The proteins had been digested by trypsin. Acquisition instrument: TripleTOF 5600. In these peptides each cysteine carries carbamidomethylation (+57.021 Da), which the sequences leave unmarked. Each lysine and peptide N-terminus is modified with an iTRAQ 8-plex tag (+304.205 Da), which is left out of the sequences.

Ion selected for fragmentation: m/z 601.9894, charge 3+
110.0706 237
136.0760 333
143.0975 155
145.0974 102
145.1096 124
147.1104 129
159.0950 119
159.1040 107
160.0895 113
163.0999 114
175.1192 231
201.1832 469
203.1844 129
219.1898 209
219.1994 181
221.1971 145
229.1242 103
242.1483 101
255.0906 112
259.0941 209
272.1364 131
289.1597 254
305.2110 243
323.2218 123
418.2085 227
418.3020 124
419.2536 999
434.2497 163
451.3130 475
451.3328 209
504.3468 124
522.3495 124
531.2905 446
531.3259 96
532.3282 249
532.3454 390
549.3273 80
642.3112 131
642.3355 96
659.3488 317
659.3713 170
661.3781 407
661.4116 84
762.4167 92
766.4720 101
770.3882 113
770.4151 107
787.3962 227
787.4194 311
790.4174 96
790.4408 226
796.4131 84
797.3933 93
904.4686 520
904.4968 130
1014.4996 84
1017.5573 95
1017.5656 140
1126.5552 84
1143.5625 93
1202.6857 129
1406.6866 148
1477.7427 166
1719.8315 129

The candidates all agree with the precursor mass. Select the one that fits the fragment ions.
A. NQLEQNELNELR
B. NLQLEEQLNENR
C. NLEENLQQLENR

The answer is C, NLEENLQQLENR. How many b and y ions does each candidate match? 3 for A, 5 for B and 13 for C.

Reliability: secure
Explained peaks: 175.1192 is y1 | 289.1597 is y2 | 418.2085 is y3 | 531.2905 is y4 | 659.3488 is y5 | 787.3962 is y6 | 1143.5625 is y9 | 419.2536 is b1 | 532.3454 is b2 | 661.3781 is b3 | 790.4174 is b4 | 904.4686 is b5 | 1017.5573 is b6 | 272.1364 is y2-17 | 642.3112 is y5-17 | 770.3882 is y6-17 | 1126.5552 is y9-17 | 504.3468 is a2 | 305.2110 is cleaved tag